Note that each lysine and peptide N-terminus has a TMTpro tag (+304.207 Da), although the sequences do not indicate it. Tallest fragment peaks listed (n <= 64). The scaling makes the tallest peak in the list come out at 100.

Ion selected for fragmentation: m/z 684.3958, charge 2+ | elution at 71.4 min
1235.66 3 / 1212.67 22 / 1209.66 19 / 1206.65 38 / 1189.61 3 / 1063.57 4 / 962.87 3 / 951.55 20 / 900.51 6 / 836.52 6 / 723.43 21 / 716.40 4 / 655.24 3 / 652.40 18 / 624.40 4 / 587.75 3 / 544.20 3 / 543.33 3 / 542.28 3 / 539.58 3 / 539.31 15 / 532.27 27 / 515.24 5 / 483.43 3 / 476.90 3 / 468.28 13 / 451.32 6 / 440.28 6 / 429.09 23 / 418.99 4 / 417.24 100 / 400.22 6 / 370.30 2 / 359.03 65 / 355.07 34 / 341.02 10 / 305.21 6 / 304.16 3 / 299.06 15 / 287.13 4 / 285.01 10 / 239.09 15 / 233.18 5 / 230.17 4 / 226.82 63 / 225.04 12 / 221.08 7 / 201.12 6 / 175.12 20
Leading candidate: YAIALN[Deamidated]LER, probability 99%
PTMs: deamidation on N6
Formula: C56[13C]7H103N13[15N]2O18
Calculated monoisotopic mass: 1366.7781 Da
Precursor error: -0.8 ppm
Backbone bonds with an ion: 8 of 8
Identified fragments:
175.12 → y1
287.13 → y2-NH3
304.16 → y2
305.21 → whole tag
400.22 → y3-NH3
417.24 → y3
440.28 → a1
468.28 → b1
515.24 → y4-NH3
532.27 → y4
539.31 → b2
624.40 → a3
652.40 → b3
716.40 → y6
723.43 → b4
836.52 → b5
900.51 → y8
951.55 → b6

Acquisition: Peptides were produced with trypsin as the protease. Spectrometer: Orbitrap Fusion Lumos.